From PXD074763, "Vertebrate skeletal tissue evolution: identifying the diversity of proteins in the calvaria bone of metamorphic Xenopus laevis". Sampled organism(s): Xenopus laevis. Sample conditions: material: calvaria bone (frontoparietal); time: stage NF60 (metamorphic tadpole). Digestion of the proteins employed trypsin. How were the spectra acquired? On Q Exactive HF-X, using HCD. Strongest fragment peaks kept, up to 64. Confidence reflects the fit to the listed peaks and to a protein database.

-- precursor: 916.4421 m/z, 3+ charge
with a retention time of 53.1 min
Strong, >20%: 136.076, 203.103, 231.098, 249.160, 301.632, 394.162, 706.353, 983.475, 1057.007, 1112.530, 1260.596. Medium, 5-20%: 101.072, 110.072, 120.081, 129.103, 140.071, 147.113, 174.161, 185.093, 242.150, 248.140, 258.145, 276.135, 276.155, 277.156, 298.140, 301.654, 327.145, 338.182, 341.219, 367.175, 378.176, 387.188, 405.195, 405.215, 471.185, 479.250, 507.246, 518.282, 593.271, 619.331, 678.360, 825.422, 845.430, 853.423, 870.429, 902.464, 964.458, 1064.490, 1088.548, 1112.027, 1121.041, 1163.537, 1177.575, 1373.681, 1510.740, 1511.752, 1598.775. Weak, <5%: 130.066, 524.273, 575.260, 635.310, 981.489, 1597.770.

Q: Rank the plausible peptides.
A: TEYIQFPEAASHLPTC(cam)PWTIEEK (secure, 99%)

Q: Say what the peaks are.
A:
m/z 231.10: b2
m/z 1260.60: y10
m/z 394.16: b3
m/z 983.48: y17++
m/z 203.10: y3++
m/z 136.08: imm(Y)
m/z 249.16: int(YI-CO)
m/z 1057.01: y18++
m/z 1112.53: y19-NH3++
m/z 902.46: y7
m/z 1373.68: y11
m/z 277.16: int(YI)
m/z 101.07: imm(Q)
m/z 129.10: y1-H2O
m/z 507.25: b4
m/z 619.33: y5
m/z 387.19: y3-H2O
m/z 147.11: y1
m/z 593.27: int(PEAASH)
m/z 518.28: y4
m/z 405.22: int(YIQ)
m/z 276.16: y2
m/z 276.14: int(QF)
m/z 870.43: y15++
m/z 248.14: int(QF-CO)
m/z 242.15: int(IQ)
m/z 1121.04: y19++
m/z 479.25: a4
m/z 301.65: y5-NH3++
m/z 1177.58: y20++
m/z 110.07: imm(H)
m/z 298.14: int(PEA)
m/z 1112.03: y19-H2O++
m/z 1163.54: y9
m/z 1598.78: y13 isotope
m/z 120.08: imm(F)
m/z 338.18: int(SHL)
m/z 258.15: y2-H2O
m/z 367.18: int(AASH)
m/z 1511.75: y12 isotope
m/z 405.20: y3
m/z 1510.74: y12
m/z 1597.77: y13
m/z 635.31: b5